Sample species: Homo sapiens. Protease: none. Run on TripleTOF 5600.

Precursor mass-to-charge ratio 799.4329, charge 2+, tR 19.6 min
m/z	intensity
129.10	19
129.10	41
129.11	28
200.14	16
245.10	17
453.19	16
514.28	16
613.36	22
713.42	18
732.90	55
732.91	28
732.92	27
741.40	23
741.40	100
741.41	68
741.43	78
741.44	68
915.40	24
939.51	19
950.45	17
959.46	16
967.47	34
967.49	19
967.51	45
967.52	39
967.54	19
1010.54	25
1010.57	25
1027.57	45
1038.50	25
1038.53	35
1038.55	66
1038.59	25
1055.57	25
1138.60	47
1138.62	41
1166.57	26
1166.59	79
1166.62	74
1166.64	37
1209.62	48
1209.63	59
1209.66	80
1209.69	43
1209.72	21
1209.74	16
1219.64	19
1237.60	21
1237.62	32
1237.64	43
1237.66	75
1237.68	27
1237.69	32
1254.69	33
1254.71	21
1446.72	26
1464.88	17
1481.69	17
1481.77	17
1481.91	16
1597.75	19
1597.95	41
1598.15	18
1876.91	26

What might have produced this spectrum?
[+42.0106]-AMLRVQPEAQAKVD, 99%

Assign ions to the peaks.
b(2) at 245.10 | b(4) at 514.28 | b(5) at 613.36 | b(6) at 741.40 | b(8) at 967.51 | b(9) at 1038.53 | b(10) at 1166.59 | b(11) at 1237.64 | b(13)(2+) at 732.90 | y(9)-H2O at 967.49 | b(8)-NH3 at 950.45 | b(11)-H2O at 1219.64 | a(6) at 713.42 | a(8) at 939.51 | a(9) at 1010.54 | a(10) at 1138.60 | a(11) at 1209.63

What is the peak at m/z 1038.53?
The signal at m/z 1038.53 is annotated b(9): the first 9 residues (AMLRVQPEA), charge 1+.

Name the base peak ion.
m/z 741.40 represents b(6), namely the first 6 residues (AMLRVQ), charge 1+.

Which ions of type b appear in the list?
b2, b4, b5, b6, b8, b9, b10, b11 and b13.

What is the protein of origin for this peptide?
Proteasome activator complex subunit 1 (PSME1, Q06323), residues 2 to 15.